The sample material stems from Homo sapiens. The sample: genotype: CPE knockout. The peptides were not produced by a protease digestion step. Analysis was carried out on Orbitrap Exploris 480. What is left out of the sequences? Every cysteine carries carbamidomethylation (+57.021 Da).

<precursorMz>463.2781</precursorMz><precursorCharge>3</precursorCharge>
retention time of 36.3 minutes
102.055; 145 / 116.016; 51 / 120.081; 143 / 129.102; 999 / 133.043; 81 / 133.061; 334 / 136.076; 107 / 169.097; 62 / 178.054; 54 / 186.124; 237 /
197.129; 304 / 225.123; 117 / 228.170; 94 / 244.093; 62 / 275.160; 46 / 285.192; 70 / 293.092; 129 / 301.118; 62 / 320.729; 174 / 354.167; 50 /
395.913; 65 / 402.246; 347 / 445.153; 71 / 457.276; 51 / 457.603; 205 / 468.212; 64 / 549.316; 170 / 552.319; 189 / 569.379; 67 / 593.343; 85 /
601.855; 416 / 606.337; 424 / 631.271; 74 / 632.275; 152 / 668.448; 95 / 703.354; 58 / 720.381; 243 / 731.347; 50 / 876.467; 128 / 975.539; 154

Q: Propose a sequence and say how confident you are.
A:
  GKVKVGVNGFGRIG [very strong, 99%]

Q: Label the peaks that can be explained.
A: y4+ = 402.25, y5+ = 549.32, y5++ = 275.16, y6+ = 606.34, y7+ = 720.38, y9+ = 876.47, y10+ = 975.54, y11++ = 552.32, y12++ = 601.86, b2+ = 186.12, b3+ = 285.19, b6+ = 569.38, b7+ = 668.45, y7-NH3+ = 703.35, y12-NH3++ = 593.34, b2-NH3+ = 169.10, prec-H2O+++ = 457.28, prec-NH3+++ = 457.60, internal-KV = 228.17, imm F = 120.08

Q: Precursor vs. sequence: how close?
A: The m/z calculates to 463.2771, so the error is +2.1 ppm.

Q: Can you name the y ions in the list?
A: y4, y5, y6, y7, y9, y10, y11 and y12.